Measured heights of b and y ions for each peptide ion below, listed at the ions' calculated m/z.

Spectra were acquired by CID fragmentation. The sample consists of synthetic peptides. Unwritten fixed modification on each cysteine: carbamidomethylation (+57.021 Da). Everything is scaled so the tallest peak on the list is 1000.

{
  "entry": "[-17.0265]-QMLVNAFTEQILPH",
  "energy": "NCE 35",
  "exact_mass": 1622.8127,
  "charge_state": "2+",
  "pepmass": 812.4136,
  "ms2": [[243.080,10,"b2"],[253.130,340,"y2"],[356.164,80,"b3"],[366.214,510,"y3"],[455.232,130,"b4"],[479.298,80,"y4"],[528.280,20,"y9²⁺"],[569.275,100,"b5"],[585.301,50,"y10²⁺"],[607.356,140,"y5"],[634.835,160,"y11²⁺"],[640.312,860,"b6"],[691.377,120,"y12²⁺"],[736.399,170,"y6"],[756.898,210,"y13²⁺"],[787.381,330,"b7"],[837.446,410,"y7"],[888.428,70,"b8"],[984.515,670,"y8"],[1017.471,50,"b9"],[1055.552,190,"y9"],[1145.530,50,"b10"],[1169.595,290,"y10"],[1258.614,1000,"b11"],[1371.698,660,"b12"]]
}

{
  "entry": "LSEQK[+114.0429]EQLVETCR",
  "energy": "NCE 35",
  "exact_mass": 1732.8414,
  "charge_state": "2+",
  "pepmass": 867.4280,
  "ms2": [[335.150,60,"y2"],[436.197,290,"y3"],[458.225,30,"b4"],[479.235,10,"b7²⁺"],[565.240,1000,"y4"],[638.819,20,"y9²⁺"],[664.308,450,"y5"],[700.362,180,"b5"],[702.849,90,"y10²⁺"],[767.370,70,"y11²⁺"],[777.392,310,"y6"],[810.886,390,"y12²⁺"],[829.405,150,"b6"],[905.451,280,"y7"],[957.464,130,"b7"],[1034.494,420,"y8"],[1070.548,210,"b8"],[1169.616,570,"b9"],[1276.631,120,"y9"],[1298.659,170,"b10"],[1399.706,40,"b11"],[1404.690,20,"y10"],[1559.737,30,"b12"]]
}

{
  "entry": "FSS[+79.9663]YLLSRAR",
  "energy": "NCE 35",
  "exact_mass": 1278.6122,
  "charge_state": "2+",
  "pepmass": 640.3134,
  "ms2": [[235.108,20,"b2"],[246.156,40,"y2"],[358.232,70,"y6²⁺"],[402.106,50,"b3"],[439.764,1000,"y7²⁺"],[489.289,140,"y4"],[517.739,160,"b8²⁺"],[523.263,330,"y8²⁺"],[565.169,50,"b4"],[566.779,50,"y9²⁺"],[602.373,120,"y5"],[678.253,20,"b5"],[715.457,70,"y6"],[878.370,50,"b7"],[1034.471,40,"b8"],[1045.519,10,"y8"],[1105.508,30,"b9"]]
}

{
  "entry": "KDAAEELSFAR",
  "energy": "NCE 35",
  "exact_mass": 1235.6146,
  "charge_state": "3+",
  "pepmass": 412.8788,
  "ms2": [[175.119,20,"y1"],[197.116,40,"y3²⁺"],[240.632,210,"y4²⁺"],[244.129,20,"b2"],[246.156,180,"y2"],[258.127,30,"b5²⁺"],[297.174,120,"y5²⁺"],[315.166,10,"b3"],[322.648,90,"b6²⁺"],[361.695,40,"y6²⁺"],[379.190,720,"b7²⁺"],[386.203,70,"b4"],[393.224,420,"y3"],[422.706,460,"b8²⁺"],[480.257,1000,"y4"],[496.240,70,"b9²⁺"],[497.254,30,"y9²⁺"],[515.246,150,"b5"],[531.759,30,"b10²⁺"],[593.341,100,"y5"],[644.289,510,"b6"],[722.383,10,"y6"],[757.373,130,"b7"],[844.405,20,"b8"]]
}

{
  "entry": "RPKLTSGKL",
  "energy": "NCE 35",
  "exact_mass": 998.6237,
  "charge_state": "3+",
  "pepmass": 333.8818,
  "ms2": [[132.102,138,"y1"],[248.174,414,"b4²⁺"],[253.153,138,"y5²⁺"],[254.161,552,"b2"],[260.197,34,"y2"],[298.698,103,"b5²⁺"],[309.695,172,"y6²⁺"],[317.218,103,"y3"],[373.742,241,"y7²⁺"],[382.256,586,"b3"],[404.250,448,"y4"],[422.269,69,"y8²⁺"],[434.772,1000,"b8²⁺"],[495.340,138,"b4"],[505.298,448,"y5"],[618.382,34,"y6"]]
}

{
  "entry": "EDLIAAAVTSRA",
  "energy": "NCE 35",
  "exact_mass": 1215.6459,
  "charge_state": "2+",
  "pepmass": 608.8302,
  "ms2": [[246.156,41,"y2"],[333.188,92,"y3"],[358.161,41,"b3"],[434.236,204,"y4"],[471.245,51,"b4"],[533.304,204,"y5"],[542.282,102,"b5"],[564.306,1000,"b11²⁺"],[604.341,61,"y6"],[675.378,163,"y7"],[684.356,133,"b7"],[746.416,143,"y8"],[783.425,173,"b8"],[859.500,20,"y9"],[884.472,92,"b9"],[971.504,41,"b10"],[972.584,10,"y10"]]
}

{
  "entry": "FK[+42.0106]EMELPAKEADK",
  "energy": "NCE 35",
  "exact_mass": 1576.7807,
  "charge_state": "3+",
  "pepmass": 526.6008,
  "ms2": [[318.181,210,"b2"],[333.177,40,"y3"],[379.706,290,"y7²⁺"],[436.248,540,"y8²⁺"],[447.224,100,"b3"],[459.225,10,"b7²⁺"],[462.219,30,"y4"],[500.769,40,"y9²⁺"],[566.289,160,"y10²⁺"],[578.264,40,"b4"],[590.314,30,"y5"],[623.313,40,"b10²⁺"],[630.811,1000,"y11²⁺"],[658.831,20,"b11²⁺"],[661.352,50,"y6"],[707.307,240,"b5"],[716.345,260,"b12²⁺"],[758.404,260,"y7"],[820.391,100,"b6"],[871.488,20,"y8"],[1000.531,10,"y9"]]
}

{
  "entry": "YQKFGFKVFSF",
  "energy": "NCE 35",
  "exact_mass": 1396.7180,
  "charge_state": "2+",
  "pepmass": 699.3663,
  "ms2": [[253.118,140,"y2"],[292.129,470,"b2"],[386.195,20,"b6²⁺"],[400.187,100,"y3"],[416.224,10,"y7²⁺"],[420.224,120,"b3"],[450.242,40,"b7²⁺"],[489.758,30,"y8²⁺"],[499.255,50,"y4"],[499.777,100,"b8²⁺"],[553.805,760,"y9²⁺"],[567.293,450,"b4"],[573.311,420,"b9²⁺"],[616.827,530,"b10²⁺"],[617.835,90,"y10²⁺"],[624.314,150,"b5"],[627.350,350,"y5"],[771.382,230,"b6"],[774.419,170,"y6"],[831.440,630,"y7"],[899.477,250,"b7"],[978.508,1000,"y8"],[998.546,400,"b8"],[1106.603,830,"y9"],[1145.614,220,"b9"],[1232.646,30,"b10"]]
}

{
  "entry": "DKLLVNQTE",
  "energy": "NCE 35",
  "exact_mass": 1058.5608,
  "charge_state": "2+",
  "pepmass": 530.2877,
  "ms2": [[244.129,50,"b2"],[249.108,80,"y2"],[342.208,20,"b6²⁺"],[357.213,70,"b3"],[377.167,60,"y3"],[456.761,90,"b8²⁺"],[470.297,340,"b4"],[472.774,130,"y8²⁺"],[491.210,880,"y4"],[569.366,1000,"b5"],[590.278,310,"y5"],[683.409,50,"b6"],[703.362,100,"y6"],[811.467,110,"b7"],[816.446,100,"y7"],[912.515,120,"b8"]]
}

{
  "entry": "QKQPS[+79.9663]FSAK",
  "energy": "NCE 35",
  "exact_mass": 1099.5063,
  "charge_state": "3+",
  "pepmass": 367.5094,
  "ms2": [[109.579,10,"y2²⁺"],[129.084,90,"b2²⁺"],[147.113,50,"y1"],[193.113,40,"b3²⁺"],[218.150,90,"y2"],[241.640,20,"b4²⁺"],[257.161,20,"b2"],[305.182,40,"y3"],[310.128,60,"y5²⁺"],[325.139,140,"b5²⁺"],[358.654,1000,"y6²⁺"],[385.219,400,"b3"],[398.673,20,"b6²⁺"],[422.684,30,"y7²⁺"],[442.189,60,"b7²⁺"],[452.250,100,"y4"],[477.708,70,"b8²⁺"],[482.272,10,"b4"],[486.731,140,"y8²⁺"],[619.249,30,"y5"],[649.271,30,"b5"],[716.302,40,"y6"]]
}